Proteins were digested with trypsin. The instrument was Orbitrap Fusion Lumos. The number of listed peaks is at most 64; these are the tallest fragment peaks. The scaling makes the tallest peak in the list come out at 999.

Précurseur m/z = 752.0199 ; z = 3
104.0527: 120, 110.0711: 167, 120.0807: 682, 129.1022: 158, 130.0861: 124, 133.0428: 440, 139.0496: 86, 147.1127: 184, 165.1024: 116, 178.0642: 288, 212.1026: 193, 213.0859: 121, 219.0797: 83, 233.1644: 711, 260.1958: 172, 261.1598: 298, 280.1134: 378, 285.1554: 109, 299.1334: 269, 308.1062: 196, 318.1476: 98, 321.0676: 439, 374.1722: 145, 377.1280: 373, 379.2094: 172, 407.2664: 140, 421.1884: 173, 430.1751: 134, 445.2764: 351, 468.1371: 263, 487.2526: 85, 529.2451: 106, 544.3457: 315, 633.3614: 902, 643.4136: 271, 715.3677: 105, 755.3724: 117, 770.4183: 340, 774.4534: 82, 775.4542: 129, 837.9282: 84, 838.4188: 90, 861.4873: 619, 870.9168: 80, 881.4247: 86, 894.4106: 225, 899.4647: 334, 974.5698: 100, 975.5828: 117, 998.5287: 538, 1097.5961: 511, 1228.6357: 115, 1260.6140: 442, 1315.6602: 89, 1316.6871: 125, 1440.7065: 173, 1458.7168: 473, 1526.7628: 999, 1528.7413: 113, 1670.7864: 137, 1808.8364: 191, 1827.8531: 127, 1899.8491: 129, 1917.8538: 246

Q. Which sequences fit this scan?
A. LFC(+57.02)C(+57.02)FPNSMVVEHPEFLK (high, 99%)

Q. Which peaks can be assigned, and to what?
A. y13 1526.76; y5 633.36; a2 233.16; F immonium 120.08; y8 998.53; y9 1097.60; C(cam) immonium 133.04; internal-C(+57.02)C(+57.02) 321.07; internal-FC(+57.02)-CO 280.11; y6 770.42; y7 899.46; b2 261.16; internal-PNS 299.13; internal-FC(+57.02)C(+57.02) 468.14; internal-FC(+57.02) 308.11; internal-PN 212.10; y1 147.11; b3 421.19; y2 260.20; H immonium 110.07; y1-H2O 129.10; internal-PEF 374.17; y3 407.27; internal-PNSM 430.18; y1-NH3 130.09; M immonium 104.05; y13-NH3++ 755.37; y10 1228.64; internal-PNSMV 529.25; y12++ 715.37; internal-SMV 318.15; y11 1315.66; internal-PEFL 487.25; internal-SM 219.08

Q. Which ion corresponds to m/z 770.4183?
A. The peak at m/z 770.4183 is assigned to y6, which represents the last 6 residues (HPEFLK), charge 1+.

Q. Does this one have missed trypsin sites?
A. It has none.

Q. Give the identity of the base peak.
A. The peak at m/z 1526.7628 belongs to y13, i.e. the last 13 residues (PNSMVVEHPEFLK), charge 1+.